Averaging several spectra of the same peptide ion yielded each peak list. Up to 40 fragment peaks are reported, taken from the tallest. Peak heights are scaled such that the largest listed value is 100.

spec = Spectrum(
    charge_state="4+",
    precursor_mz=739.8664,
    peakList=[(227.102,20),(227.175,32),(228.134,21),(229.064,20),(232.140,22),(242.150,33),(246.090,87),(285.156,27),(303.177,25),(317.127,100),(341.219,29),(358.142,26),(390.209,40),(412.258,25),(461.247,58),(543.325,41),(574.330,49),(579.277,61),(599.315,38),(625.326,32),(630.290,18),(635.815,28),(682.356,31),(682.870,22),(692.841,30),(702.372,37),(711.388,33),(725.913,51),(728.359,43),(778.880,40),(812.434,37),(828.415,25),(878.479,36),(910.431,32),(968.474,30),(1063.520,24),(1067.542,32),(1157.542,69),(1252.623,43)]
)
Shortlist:
#1 MNALESGKPEMIVTANIGC[Carbamidomethyl]QTHLASAGR	99%
Modified residues: carbamidomethylation on C19
Theoretical neutral mass: 2955.4365 Da
Matched intensity: 64%
Order taken from the database: M1-N2, L4-K8, P9-I12, G18-Q20, G27-R28
What each peak is:
227.10: internal-PE
228.13: internal-NI
229.06: b2-NH3
232.14: y2
246.09: b2
285.16: internal-NIG
303.18: y3
317.13: b3
358.14: internal-PEM
390.21: y4
461.25: y5
574.33: y6
579.28: y11^2
635.82: y12^2
692.84: y13^2
711.39: y7
728.36: y14^2
778.88: y15^2
812.43: y8
828.42: y16^2
1063.52: y20^2
1157.54: y11
1252.62: y12-H2O

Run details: The sample was obtained from Escherichia coli. Fragmentation method: HCD.